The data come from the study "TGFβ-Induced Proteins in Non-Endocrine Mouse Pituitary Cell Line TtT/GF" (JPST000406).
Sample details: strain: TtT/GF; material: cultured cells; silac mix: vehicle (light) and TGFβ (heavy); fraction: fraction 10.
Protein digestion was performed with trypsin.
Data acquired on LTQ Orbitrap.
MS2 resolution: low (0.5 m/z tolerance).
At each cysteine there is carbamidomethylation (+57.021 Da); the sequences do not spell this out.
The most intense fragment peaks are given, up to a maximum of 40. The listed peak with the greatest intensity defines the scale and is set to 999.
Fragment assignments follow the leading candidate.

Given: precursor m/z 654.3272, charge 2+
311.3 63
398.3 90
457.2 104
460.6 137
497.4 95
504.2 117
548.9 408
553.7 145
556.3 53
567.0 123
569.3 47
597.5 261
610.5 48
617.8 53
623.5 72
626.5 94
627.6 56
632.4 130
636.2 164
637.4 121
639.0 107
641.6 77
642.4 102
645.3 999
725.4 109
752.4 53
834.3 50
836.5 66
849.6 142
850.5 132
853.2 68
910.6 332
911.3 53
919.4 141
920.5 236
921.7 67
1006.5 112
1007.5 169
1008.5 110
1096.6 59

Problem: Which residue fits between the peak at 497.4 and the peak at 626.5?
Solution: The gap amounts to 129.1; the matching residue is glutamate (E) at residue mass 129.0.

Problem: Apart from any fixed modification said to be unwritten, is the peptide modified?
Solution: Yes, the following: a heavy SILAC label on K11.

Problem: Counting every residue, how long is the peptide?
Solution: 11 residues.

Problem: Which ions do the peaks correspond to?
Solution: 311.3 (y3), 497.4 (y4), 626.5 (y5), 725.4 (y6), 910.6 (y8), 1096.6 (y9), 548.9 (y9++), 597.5 (y10++), 398.3 (b3), 836.5 (y7-NH3), 645.3 (p-H2O++)

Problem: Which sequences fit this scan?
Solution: NPWGQVEWTGK(+6.02)
Match probability: 0.99

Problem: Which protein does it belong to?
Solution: Calpain-2 catalytic subunit (Capn2, O08529), residues 286 to 296; it is shared, with other genes numbering 1.